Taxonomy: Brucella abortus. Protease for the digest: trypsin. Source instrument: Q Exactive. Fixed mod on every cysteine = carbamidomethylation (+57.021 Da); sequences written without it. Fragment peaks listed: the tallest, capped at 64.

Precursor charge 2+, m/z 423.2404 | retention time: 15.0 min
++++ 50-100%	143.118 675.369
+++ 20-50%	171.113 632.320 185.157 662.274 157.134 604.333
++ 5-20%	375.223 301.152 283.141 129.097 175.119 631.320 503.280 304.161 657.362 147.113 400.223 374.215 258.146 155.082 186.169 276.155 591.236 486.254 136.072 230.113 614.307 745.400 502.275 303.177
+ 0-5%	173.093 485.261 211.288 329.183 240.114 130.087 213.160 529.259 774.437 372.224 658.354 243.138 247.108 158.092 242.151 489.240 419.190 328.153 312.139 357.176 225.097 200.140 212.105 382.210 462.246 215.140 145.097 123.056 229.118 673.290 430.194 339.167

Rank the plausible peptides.
  AVATQVEK (99%)

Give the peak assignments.
y1-NH3 = 130.087; a2 = 143.118; internal AT-CO = 145.097; y1 = 147.113; internal AT-H2O = 155.082; b2 = 171.113; internal AT = 173.093; internal TQ-H2O = 212.105; internal VE = 229.118; internal TQ = 230.113; b3 = 242.151; y4-H2O++ = 243.138; y2-H2O = 258.146; y2 = 276.155; internal ATQ-H2O = 283.141; internal ATQ = 301.152; y6-H2O++ = 329.183; internal QVE-H2O = 339.167; internal QVE = 357.176; y3 = 375.223; internal VATQ = 400.223; y4-NH3 = 486.254; y4 = 503.280; y5 = 604.333; y6-H2O = 657.362; y6 = 675.369; y7 = 774.437

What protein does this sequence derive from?
Transcriptional regulator, MarR family (BruAb2_0471, Q578P1), residues 101 to 108.